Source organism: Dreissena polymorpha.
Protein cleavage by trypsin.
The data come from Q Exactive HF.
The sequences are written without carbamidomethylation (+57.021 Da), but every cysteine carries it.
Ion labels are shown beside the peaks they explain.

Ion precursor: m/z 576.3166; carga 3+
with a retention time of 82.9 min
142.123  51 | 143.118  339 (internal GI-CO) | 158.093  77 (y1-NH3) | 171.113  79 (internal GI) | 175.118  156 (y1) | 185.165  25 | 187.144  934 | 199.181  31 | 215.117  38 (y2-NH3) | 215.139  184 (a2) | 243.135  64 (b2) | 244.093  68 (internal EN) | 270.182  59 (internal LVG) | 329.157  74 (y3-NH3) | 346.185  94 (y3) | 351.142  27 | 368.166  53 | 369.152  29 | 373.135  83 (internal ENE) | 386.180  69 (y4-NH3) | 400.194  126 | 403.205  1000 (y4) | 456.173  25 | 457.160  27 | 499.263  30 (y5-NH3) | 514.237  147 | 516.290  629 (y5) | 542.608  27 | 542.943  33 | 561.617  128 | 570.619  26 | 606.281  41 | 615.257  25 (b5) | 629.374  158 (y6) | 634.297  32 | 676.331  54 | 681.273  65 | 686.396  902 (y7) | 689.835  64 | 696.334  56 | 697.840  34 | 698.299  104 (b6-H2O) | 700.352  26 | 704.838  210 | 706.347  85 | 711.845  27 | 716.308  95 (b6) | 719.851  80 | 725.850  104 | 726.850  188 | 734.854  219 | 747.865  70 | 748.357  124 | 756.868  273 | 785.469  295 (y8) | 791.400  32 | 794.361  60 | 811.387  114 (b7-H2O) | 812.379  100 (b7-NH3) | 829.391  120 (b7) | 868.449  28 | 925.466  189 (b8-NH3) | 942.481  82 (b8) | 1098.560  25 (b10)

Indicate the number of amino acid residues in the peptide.
Number of residues: 16.

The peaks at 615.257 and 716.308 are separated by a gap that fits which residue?
The peaks are 101.051 apart, matching threonine (T) with residue mass 101.048.

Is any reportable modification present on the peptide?
No modification to report.

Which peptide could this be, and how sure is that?
LENEETLLVGILGNGR
Estimated probability: 99%

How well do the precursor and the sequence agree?
From the calculated m/z, 576.3160, an error of +1.1 ppm follows.

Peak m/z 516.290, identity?
m/z 516.290: y5, the last 5 residues (LGNGR), charge 1+.

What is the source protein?
Complement component C3 (DPMN_128616, A0A9D4H4B5), residues 31 to 46 (shared; other genes: 2).